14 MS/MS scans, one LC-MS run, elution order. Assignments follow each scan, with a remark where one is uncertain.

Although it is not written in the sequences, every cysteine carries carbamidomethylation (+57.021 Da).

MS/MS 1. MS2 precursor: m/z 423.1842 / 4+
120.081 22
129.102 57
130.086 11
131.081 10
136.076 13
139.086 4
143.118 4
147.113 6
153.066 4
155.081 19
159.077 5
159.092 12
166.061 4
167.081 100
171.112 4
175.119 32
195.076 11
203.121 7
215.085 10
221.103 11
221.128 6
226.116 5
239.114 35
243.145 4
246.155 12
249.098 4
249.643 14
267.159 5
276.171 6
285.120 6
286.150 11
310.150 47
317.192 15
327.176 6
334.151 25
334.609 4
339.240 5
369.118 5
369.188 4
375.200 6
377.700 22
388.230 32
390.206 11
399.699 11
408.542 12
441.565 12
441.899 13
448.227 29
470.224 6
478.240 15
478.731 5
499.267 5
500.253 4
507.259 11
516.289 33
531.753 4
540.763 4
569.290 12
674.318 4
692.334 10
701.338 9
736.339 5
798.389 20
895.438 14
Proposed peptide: none found

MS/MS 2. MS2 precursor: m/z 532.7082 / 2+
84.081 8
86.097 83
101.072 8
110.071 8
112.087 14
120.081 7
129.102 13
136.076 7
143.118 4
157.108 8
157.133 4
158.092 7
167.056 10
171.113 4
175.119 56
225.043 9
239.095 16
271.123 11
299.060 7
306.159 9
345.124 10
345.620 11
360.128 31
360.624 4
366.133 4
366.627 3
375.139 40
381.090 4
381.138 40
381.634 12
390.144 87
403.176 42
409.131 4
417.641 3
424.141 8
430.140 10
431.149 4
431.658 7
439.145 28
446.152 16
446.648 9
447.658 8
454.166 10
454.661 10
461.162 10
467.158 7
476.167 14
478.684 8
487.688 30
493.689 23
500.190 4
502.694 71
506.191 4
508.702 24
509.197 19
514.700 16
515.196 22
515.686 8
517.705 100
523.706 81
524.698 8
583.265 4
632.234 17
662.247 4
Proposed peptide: no reliable match

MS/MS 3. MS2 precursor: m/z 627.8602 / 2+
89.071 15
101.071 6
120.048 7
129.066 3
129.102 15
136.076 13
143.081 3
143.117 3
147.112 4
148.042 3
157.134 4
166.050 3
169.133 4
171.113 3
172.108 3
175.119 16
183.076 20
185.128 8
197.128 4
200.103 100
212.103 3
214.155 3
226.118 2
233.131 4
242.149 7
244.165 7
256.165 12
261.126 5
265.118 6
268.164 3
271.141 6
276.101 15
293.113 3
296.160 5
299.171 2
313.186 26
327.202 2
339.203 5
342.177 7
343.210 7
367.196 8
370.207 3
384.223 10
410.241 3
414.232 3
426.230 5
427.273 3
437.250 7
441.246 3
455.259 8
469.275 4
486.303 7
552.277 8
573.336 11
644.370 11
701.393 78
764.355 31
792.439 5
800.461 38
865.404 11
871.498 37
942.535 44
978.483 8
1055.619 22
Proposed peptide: not identified

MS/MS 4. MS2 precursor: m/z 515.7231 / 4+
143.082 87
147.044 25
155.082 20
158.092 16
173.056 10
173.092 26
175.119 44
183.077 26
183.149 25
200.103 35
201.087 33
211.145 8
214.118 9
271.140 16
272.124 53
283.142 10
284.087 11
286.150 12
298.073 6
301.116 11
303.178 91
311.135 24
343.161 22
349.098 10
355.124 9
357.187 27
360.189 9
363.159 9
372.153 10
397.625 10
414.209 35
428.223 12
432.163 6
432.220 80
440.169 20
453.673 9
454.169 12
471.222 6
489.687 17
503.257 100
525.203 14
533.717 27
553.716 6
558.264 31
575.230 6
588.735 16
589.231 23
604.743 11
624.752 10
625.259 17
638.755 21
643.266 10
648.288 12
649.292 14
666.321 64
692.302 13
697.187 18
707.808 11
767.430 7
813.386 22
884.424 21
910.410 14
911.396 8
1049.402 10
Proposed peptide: RAAAEGDMCSFDM[+15.9949]LGEGAR
Certainty: 0.40
Could also be: RAAAEGDM[+15.9949]CSFDMLGEGAR 0.10; none of these 0.50
Peak labels under the best match: 158.092: y1-NH3; 175.119: y1; 214.118: internal-AAA; 272.124: internal-AAE; 286.150: y3-NH3; 303.178: y3; 343.161: internal-AAAE; 414.209: y4-H2O; 432.220: y4; 525.203: b10²⁺; 1049.402: b10

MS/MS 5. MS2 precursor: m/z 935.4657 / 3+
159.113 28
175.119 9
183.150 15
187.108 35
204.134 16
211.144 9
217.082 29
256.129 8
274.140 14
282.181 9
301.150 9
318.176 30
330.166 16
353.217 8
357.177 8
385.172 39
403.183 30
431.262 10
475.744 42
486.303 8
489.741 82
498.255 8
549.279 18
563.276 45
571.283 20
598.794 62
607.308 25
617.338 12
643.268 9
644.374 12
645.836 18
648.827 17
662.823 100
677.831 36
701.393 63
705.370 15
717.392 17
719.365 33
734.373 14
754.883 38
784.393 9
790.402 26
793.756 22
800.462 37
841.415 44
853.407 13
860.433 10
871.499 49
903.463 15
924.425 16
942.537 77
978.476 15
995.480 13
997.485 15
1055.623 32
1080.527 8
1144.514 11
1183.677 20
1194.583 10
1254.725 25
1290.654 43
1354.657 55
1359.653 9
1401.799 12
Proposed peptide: unidentified
A peptide near this m/z would explain some peaks: SVSELPIM[+15.9949]HQDWLNGK (2+), giving 187.108: b2; 204.134: y2; 274.140: b3; 318.176: y3; 403.183: b4; 431.262: y4; 617.338: y5; 997.485: y8; 1144.514: y9; 1354.657: y11

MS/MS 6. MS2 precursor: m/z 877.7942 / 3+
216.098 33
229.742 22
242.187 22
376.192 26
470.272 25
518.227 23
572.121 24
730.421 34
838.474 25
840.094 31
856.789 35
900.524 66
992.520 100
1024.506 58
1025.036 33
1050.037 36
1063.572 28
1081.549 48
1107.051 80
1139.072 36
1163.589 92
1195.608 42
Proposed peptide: IKLDNPGWYVRPTLIADTQAGM[+15.9949]R
Certainty: 0.60
Could also be: none of these 0.40
Peak labels: 242.187: b2; 1081.549: y19²⁺; 1139.072: y20²⁺; 1195.608: y21²⁺

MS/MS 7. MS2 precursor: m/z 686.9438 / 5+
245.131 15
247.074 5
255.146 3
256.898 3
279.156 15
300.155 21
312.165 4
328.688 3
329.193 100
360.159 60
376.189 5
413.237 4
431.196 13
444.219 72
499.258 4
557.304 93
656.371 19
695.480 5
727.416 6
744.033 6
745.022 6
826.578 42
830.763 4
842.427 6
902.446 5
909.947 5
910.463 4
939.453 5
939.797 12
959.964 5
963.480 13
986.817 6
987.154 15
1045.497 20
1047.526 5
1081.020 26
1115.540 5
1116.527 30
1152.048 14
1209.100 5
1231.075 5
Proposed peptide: LMDLAAGNGVFLHCLPAHRGEEVTDAVLDGPR
Certainty: 0.90
Molecular formula: C148H236N44O46S2 | Bond coverage: 11 of 31 | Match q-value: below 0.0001 | Order not fixed by the main ion series: L1-M2, G7-L15, P16-T24, G30-R32
Peak labels: 245.131: b2; 247.074: internal-MD; 255.146: y2-NH3; 279.156: y5²⁺; 300.155: internal-DLA; 312.165: y3-NH3; 328.688: y6²⁺; 329.193: y3; 360.159: b3; 431.196: internal-MDLA; 444.219: y4; 557.304: y5; 656.371: y6; 727.416: y7; 842.427: y8; 909.947: y17²⁺; 939.453: y26³⁺; 986.817: y28³⁺; 987.154: y28³⁺+i

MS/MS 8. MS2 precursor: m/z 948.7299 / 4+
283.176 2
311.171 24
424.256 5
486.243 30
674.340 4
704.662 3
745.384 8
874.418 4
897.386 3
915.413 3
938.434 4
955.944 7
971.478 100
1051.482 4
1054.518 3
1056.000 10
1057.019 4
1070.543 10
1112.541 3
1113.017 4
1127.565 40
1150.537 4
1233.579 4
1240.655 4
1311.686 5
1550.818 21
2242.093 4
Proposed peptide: SISTSDSTVPHTGGTASGEGVVTIPAAAIGVPEAEQLER
Certainty: 0.90
Molecular formula: C160H263N45O61 | Bond coverage: 10 of 38 | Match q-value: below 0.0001 | Order not fixed by the main ion series: S1-G20, V21-I24, P25-A27, E35-R39
Peak labels: 311.171: internal-PAAA; 424.256: internal-PAAAI; 486.243: y8²⁺; 674.340: y5; 745.384: y6; 874.418: y7; 915.413: b20²⁺; 955.944: b21-H2O²⁺; 971.478: y8; 1056.000: b23-H2O²⁺; 1070.543: y9; 1127.565: y10; 1240.655: y11; 1311.686: y12; 1550.818: y15; 2242.093: b24

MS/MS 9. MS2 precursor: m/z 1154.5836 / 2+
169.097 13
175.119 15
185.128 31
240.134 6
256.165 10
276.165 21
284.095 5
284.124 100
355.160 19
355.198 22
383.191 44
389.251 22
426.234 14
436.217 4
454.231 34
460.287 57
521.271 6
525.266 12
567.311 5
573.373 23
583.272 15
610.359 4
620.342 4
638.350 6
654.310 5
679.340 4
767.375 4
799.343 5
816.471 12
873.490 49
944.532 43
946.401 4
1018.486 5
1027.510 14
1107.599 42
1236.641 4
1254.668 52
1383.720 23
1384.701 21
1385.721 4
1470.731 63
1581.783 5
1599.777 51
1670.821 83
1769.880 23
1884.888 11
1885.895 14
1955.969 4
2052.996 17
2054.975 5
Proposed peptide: unknown

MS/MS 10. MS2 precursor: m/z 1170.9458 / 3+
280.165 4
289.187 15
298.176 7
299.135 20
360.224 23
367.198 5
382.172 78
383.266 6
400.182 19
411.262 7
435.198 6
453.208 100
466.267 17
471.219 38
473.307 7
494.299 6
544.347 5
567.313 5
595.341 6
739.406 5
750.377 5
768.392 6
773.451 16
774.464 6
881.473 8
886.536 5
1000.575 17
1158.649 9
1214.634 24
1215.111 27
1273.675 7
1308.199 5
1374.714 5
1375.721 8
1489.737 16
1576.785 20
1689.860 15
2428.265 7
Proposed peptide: unassigned

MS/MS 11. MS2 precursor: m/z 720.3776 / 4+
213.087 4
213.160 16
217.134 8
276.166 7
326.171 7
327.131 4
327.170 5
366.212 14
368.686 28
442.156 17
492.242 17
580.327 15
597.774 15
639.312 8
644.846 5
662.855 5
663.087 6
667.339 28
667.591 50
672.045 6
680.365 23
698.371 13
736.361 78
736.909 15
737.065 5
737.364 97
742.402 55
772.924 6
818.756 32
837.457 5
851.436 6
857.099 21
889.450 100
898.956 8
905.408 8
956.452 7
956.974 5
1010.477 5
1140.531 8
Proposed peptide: LVPDNDPDRLAEALAELISDRETAVR
Certainty: 0.90
Molecular formula: C122H204N36O44 | Bond coverage: 9 of 25 | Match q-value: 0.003 | Order not fixed by the main ion series: L1-V2, N5-D6, P7-A13, L17-D20, R21-R26
Peak labels: 213.160: b2; 327.131: internal-PDN; 366.212: y6²⁺; 442.156: internal-PDND; 580.327: y10²⁺; 644.846: y11²⁺; 667.339: y24⁴⁺; 667.591: y24⁴⁺+i; 680.365: y12²⁺; 736.909: y13²⁺; 742.402: y20³⁺; 818.756: y22³⁺; 857.099: y23³⁺; 889.450: y24³⁺

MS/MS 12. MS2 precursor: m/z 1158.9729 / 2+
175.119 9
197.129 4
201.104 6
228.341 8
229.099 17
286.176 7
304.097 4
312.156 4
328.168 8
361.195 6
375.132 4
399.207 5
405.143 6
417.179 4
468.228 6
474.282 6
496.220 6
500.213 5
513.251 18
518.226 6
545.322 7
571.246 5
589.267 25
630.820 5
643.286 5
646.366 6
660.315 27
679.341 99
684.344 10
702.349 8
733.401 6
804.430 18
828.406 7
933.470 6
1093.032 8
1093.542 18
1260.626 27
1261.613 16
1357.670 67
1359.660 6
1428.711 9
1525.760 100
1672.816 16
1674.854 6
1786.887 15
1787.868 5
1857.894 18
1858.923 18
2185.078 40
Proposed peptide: not identified

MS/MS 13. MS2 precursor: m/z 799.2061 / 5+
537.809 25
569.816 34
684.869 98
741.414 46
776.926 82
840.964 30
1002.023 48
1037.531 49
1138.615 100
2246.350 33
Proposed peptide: MIAWFGGAEPVTAEGAM[+15.9949]ALASAYQAIGQNPQATDLIRR
Certainty: 0.40
Could also be: M[+15.9949]IAWFGGAEPVTAEGAMALASAYQAIGQNPQATDLIRR 0.20; none of these 0.40
Peak labels under the best match: 684.869: y12²⁺; 741.414: y13²⁺; 776.926: y14²⁺; 840.964: y15²⁺

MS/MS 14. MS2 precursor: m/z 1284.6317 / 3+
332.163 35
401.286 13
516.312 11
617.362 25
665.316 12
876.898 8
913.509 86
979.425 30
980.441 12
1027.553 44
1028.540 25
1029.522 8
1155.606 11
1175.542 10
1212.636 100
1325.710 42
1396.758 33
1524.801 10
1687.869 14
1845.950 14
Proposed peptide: M[+15.9949]IAWFGGAEPVTAEGAM[+15.9949]ALASAYQAIGQNPQATDLIR
Certainty: 0.90
Molecular formula: C169H263N45O54S2 | Bond coverage: 16 of 36 | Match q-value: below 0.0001 | Order not fixed by the main ion series: M1-A3, W4-F5, G6-E9, P10-V11, T12-A20, S21-A22, P30-A32, L35-R37
Peak labels: 332.163: b3; 401.286: y3; 516.312: y4; 617.362: y5; 665.316: b5; 913.509: y8; 979.425: b9; 1027.553: y9; 1155.606: y10; 1175.542: b11; 1212.636: y11; 1325.710: y12; 1396.758: y13; 1524.801: y14; 1687.869: y15; 1845.950: y17

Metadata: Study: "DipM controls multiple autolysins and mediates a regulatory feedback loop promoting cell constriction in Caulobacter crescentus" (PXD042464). The analysed material came from Caulobacter vibrioides. Formaldehyde-crosslinked cells grown in M2G with xylose were lysed (French press, Triton X-100), anti-FLAG magnetic bead pull-down, on-bead trypsin digestion, C18 cleanup, LC-MS/MS on Q Exactive Plus. Experimental condition: strain: NA1000 derivative; material: cells; extract: anti-FLAG co-immunoprecipitation after formaldehyde crosslinking. Digestion of the proteins employed trypsin. MS/MS on Q Exactive Plus, fragmentation by HCD.